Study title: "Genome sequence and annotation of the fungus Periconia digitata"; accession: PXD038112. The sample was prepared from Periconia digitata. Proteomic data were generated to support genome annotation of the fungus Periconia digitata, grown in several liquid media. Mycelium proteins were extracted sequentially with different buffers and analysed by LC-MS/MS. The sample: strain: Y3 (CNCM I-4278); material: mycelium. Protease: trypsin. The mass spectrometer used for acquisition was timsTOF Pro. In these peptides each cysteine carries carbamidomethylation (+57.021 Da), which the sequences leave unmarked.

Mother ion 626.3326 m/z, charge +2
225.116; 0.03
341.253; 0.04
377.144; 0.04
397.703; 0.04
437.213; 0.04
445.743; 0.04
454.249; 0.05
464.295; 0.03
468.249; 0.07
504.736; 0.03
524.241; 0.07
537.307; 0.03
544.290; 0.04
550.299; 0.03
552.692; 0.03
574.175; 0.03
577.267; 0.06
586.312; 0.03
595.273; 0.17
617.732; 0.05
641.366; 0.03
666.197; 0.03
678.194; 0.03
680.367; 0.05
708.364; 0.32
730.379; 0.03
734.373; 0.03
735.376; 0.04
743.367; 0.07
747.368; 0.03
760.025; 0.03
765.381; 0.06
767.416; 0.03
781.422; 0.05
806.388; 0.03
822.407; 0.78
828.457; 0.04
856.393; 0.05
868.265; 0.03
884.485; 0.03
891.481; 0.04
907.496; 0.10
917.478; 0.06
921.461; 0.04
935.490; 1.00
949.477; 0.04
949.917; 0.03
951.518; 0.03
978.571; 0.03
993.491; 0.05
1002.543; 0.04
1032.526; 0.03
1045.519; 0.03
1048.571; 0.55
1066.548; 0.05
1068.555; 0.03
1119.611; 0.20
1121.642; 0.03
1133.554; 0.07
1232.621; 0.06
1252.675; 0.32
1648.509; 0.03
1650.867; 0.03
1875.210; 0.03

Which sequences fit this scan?
HVAESAIGGLLAN
Est. probability: 0.99
Other possibilities: none in contention

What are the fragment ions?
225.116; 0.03 [none]
341.253; 0.04 [none]
377.144; 0.04 [none]
397.703; 0.04 [none]
437.213; 0.04 [b(4)]
445.743; 0.04 [none]
454.249; 0.05 [none]
464.295; 0.03 [none]
468.249; 0.07 [b(10)²⁺]
504.736; 0.03 [none]
524.241; 0.07 [b(5)]
537.307; 0.03 [none]
544.290; 0.04 [none]
550.299; 0.03 [none]
552.692; 0.03 [none]
574.175; 0.03 [none]
577.267; 0.06 [b(6)-H2O]
586.312; 0.03 [none]
595.273; 0.17 [none]
617.732; 0.05 [none]
641.366; 0.03 [none]
666.197; 0.03 [none]
678.194; 0.03 [none]
680.367; 0.05 [a(7)]
708.364; 0.32 [b(7)]
730.379; 0.03 [none]
734.373; 0.03 [none]
735.376; 0.04 [none]
743.367; 0.07 [none]
747.368; 0.03 [b(8)-H2O]
760.025; 0.03 [none]
765.381; 0.06 [b(8)]
767.416; 0.03 [none]
781.422; 0.05 [none]
806.388; 0.03 [none]
822.407; 0.78 [b(9)]
828.457; 0.04 [none]
856.393; 0.05 [none]
868.265; 0.03 [none]
884.485; 0.03 [none]
891.481; 0.04 [none]
907.496; 0.10 [a(10)]
917.478; 0.06 [b(10)-H2O]
921.461; 0.04 [none]
935.490; 1.00 [b(10)]
949.477; 0.04 [none]
949.917; 0.03 [none]
951.518; 0.03 [none]
978.571; 0.03 [none]
993.491; 0.05 [none]
1002.543; 0.04 [none]
1032.526; 0.03 [none]
1045.519; 0.03 [none]
1048.571; 0.55 [b(11)]
1066.548; 0.05 [none]
1068.555; 0.03 [none]
1119.611; 0.20 [b(12)]
1121.642; 0.03 [none]
1133.554; 0.07 [none]
1232.621; 0.06 [none]
1252.675; 0.32 [none]
1648.509; 0.03 [none]
1650.867; 0.03 [none]
1875.210; 0.03 [none]

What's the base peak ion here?
m/z 935.490 is b(10): the first 10 residues (HVAESAIGGL), charge 1+.

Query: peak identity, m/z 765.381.
m/z 765.381 = b(8); the first 8 residues (HVAESAIG), charge 1+.